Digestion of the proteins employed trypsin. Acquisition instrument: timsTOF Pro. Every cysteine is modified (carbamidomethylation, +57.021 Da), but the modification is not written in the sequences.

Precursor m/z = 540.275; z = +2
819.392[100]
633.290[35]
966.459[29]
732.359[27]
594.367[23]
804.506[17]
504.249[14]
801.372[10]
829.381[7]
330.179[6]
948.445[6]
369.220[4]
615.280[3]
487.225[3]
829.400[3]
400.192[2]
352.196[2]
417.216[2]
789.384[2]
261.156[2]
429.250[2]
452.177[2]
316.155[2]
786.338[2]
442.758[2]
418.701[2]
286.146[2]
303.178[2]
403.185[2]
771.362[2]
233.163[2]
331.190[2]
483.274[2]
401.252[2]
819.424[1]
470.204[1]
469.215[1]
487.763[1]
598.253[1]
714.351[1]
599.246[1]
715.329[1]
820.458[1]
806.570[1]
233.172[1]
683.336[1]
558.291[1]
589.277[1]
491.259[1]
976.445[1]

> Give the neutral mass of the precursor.
1078.535 Da, which is the difference m/z − 1.00728 multiplied by 2.

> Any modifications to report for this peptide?
No modifications to list.

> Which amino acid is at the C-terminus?
Lysine [K].

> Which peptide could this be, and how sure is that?
LFSLDGEGNK 0.90

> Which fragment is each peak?
a2 at 233.163, b2 at 261.156, b3-H2O at 330.179, y5-NH3 at 487.225, y5 at 504.249, b5-H2O at 558.291, y7-H2O at 714.351, y7-NH3 at 715.329, y7 at 732.359, b8-H2O at 801.372, b8 at 819.392, y9-H2O at 948.445, y9 at 966.459

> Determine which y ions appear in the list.
y5, y7 and y9.

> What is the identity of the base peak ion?
The ion at m/z 819.392 is b8, corresponding to the first 8 residues (LFSLDGEG), charge 1+.

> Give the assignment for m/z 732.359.
m/z 732.359, ion y7, the last 7 residues (LDGEGNK), charge 1+.